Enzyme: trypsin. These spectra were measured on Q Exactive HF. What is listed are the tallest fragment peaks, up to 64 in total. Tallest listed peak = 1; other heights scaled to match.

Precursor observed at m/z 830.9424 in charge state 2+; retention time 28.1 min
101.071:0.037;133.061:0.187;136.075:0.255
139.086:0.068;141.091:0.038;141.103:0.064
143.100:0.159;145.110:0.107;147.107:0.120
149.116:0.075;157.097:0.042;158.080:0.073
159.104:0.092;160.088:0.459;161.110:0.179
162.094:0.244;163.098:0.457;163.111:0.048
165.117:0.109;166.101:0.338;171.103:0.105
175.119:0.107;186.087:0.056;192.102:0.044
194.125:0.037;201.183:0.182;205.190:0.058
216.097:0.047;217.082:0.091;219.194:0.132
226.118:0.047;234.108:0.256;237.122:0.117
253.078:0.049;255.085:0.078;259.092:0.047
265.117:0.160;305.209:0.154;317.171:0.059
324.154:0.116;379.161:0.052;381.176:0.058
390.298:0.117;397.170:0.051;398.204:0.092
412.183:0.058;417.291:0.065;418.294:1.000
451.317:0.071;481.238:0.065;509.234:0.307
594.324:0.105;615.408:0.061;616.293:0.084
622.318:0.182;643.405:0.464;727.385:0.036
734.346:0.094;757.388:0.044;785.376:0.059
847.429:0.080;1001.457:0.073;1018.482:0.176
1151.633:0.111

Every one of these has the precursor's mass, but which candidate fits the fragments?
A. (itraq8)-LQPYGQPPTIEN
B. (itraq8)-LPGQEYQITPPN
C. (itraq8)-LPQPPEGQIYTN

C

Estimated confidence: 0.99
Assignments:
imm. Q 101.071
y1 133.061
imm. Y 136.075
y2-H2O 216.097
y2-NH3 217.082
y2 234.108
intact tag 305.209
PPE internal 324.154
y3-H2O 379.161
PPEG internal 381.176
a1 390.298
y3 397.170
PEGQ internal 412.183
b1 418.294
PPEGQ internal 509.234
a3 615.408
PPEGQI internal 622.318
b3 643.405
y9-NH3 1001.457
y9 1018.482
b8 1151.633